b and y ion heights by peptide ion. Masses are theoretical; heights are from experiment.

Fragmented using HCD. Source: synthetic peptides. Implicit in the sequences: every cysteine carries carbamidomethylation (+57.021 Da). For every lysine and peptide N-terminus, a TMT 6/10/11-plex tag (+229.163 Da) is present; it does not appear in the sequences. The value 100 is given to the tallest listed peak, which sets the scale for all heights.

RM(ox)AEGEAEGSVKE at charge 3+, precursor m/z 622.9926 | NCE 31
* (148.060,18) "y1"
* (367.197,34) "b4(2+)"
* (439.245,7) "y6(2+)"
* (460.229,42) "b6(2+)"
* (495.747,24) "b7(2+)"
* (505.318,100) "y2"
* (560.269,88) "b8(2+)"
* (588.779,28) "b9(2+)"
* (604.387,42) "y3"
* (632.295,33) "b10(2+)"
* (681.830,28) "b11(2+)"
* (691.419,30) "y4"
* (748.440,97) "y5"
* (790.408,8) "b5"
* (860.459,6) "b12(2+)"
* (877.483,22) "y6"
* (948.520,22) "y7"
* (1134.584,10) "y9"

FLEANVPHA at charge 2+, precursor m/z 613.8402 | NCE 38
* (227.114,42) "y2"
* (324.167,58) "y3"
* (377.239,13) "b1"
* (423.235,2) "y4"
* (490.323,11) "b2"
* (569.316,2) "b8(2+)"
* (619.365,27) "b3"
* (690.402,32) "b4"
* (804.445,100) "b5"
* (903.514,28) "b6"

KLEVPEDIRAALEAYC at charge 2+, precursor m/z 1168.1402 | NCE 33
* (179.048,5) "y1"
* (342.112,3) "y2"
* (587.428,22) "b1"
* (700.512,7) "b2"
* (769.969,7) "b9(2+)"
* (829.555,23) "b3"
* (841.006,4) "b11(2+)"
* (897.548,3) "b12(2+)"
* (928.623,29) "b4"
* (962.069,23) "b13(2+)"
* (997.588,12) "b14(2+)"
* (1066.535,100) "y9"
* (1079.120,16) "b15(2+)"
* (1154.719,5) "b6"
* (1181.562,7) "y10"
* (1269.745,63) "b7"
* (1407.657,13) "y12"
* (1506.726,3) "y13"

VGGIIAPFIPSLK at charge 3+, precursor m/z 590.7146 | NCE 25
* (337.226,69) "y4(2+)"
* (376.276,9) "y1"
* (393.768,5) "y5(2+)"
* (489.360,7) "y2"
* (515.829,7) "y7(2+)"
* (556.366,6) "b4"
* (576.392,9) "y3"
* (669.450,12) "b5"
* (673.445,100) "y4"
* (740.487,54) "b6"
* (786.529,3) "y5"
* (933.597,1) "y6"
* (984.608,35) "b8"
* (1030.650,3) "y7"
* (1097.692,26) "b9"

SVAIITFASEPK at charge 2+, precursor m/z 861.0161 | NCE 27
* (317.202,12) "b1"
* (376.276,3) "y1"
* (416.271,15) "b2"
* (473.328,100) "y2"
* (487.308,26) "b3"
* (600.392,41) "b4"
* (602.371,9) "y3"
* (689.403,20) "y4"
* (713.476,36) "b5"
* (760.440,20) "y5"
* (814.524,19) "b6"
* (907.509,17) "y6"
* (961.592,9) "b7"
* (1008.556,27) "y7"
* (1032.629,14) "b8"
* (1119.661,5) "b9"
* (1121.640,20) "y8"
* (1234.724,7) "y9"
* (1248.704,18) "b10"
* (1305.762,8) "y10"
* (1404.830,3) "y11"

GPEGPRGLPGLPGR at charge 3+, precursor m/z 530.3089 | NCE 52
* (165.100,1) "y3(2+)"
* (175.119,100) "y1"
* (232.140,10) "y2"
* (250.153,1) "y5(2+)"
* (287.192,66) "b1"
* (329.193,57) "y3"
* (384.244,7) "b2"
* (412.235,11) "b6(2+)"
* (440.746,12) "b7(2+)"
* (442.277,7) "y4"
* (497.288,6) "b8(2+)"
* (499.299,23) "y5"
* (513.287,49) "b3"
* (538.820,2) "y11(2+)"
* (545.814,2) "b9(2+)"
* (570.308,52) "b4"
* (574.325,10) "b10(2+)"
* (596.352,54) "y6"
* (667.361,4) "b5"
* (679.393,2) "b12(2+)"
* (709.436,4) "y7"
* (766.457,10) "y8"
* (1076.632,5) "y11"